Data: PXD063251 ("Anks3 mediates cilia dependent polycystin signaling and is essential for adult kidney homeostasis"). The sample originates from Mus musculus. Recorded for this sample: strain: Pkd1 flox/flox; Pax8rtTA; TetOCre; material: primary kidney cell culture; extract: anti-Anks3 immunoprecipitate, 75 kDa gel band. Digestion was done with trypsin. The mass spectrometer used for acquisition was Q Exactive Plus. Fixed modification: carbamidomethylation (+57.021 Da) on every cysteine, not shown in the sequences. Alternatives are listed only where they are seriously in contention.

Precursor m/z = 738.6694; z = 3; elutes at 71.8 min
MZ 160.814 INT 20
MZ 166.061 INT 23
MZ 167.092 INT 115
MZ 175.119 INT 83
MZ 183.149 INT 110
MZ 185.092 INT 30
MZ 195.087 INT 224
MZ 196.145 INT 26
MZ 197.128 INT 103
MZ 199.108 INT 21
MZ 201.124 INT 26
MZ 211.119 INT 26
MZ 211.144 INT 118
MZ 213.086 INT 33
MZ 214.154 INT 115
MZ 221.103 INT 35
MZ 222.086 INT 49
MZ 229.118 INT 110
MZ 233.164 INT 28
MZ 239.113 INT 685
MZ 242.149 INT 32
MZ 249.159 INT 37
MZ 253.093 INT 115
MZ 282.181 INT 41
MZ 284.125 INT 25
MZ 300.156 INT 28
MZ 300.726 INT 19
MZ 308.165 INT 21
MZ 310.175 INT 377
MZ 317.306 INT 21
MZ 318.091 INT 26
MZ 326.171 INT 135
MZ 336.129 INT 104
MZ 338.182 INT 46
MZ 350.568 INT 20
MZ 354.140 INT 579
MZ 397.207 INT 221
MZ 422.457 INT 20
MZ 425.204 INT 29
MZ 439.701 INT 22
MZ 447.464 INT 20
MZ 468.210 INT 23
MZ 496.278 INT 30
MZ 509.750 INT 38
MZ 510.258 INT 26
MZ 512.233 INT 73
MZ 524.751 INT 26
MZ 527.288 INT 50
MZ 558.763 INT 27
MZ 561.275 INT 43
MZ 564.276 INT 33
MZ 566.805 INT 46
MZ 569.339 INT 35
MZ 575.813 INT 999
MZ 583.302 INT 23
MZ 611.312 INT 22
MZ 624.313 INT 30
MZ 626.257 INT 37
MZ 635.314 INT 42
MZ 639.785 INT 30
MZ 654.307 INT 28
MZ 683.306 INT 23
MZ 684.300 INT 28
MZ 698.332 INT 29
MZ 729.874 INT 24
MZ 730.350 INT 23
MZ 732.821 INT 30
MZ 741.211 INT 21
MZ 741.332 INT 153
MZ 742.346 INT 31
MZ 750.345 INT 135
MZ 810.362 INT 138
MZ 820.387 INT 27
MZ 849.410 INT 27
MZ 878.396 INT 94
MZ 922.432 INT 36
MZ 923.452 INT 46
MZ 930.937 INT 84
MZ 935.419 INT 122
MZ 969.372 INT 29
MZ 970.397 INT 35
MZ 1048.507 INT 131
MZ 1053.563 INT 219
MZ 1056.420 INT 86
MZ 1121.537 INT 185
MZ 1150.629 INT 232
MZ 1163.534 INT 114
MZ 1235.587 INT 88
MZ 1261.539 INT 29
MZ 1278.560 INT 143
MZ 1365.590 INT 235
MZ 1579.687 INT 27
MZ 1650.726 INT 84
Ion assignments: 310.175 y2+ +YK; 425.204 y3+ +D; 654.307 y5+ +TQ; 741.332 y6+ +S; 878.396 y7+ +H; 439.701 y7++; 935.419 y8+ +G; 468.210 y8++; 1048.507 y9+ +L; 524.751 y9++; 1163.534 y10+ +D; 1278.560 y11+ +N(deam); 639.785 y11++; 1365.590 y12+ +S; 683.306 y12++; 732.821 y13++ +V; 1579.687 y14+ +D; 1650.726 y15+ +A; 930.937 y17++ +PL; 239.113 b2+ +TH; 354.140 b3+ +D; 564.276 b5+ +PL; 635.314 b6+ +A; 750.345 b7+ +D; 849.410 b8+ +V; 1261.539 y11-NH3+; 922.432 y17-NH3++; 221.103 b2-H2O+; 336.129 b3-H2O+; 211.119 a2+; 167.092 internal GH-CO; 183.149 internal PL-CO; 185.092 internal DP-CO; 195.087 internal GH; 201.124 internal DL-CO; 211.144 internal PL; 213.086 internal DP; 229.118 internal DL; 253.093 internal HD; 282.181 internal PLA; 300.156 internal LAD; 318.091 internal SN(deam)D; 326.171 internal DPL; 397.207 internal DPLA; 496.278 internal PLADV
Best candidate: THDPLADVSN(deam)DLGHSTQDYK
Estimated confidence: 99%
Modified residues: deamidation on N10; Cleavages seen: 15 of 19; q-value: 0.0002; Taxon: Mus musculus; Neutral mass: 2212.986 Da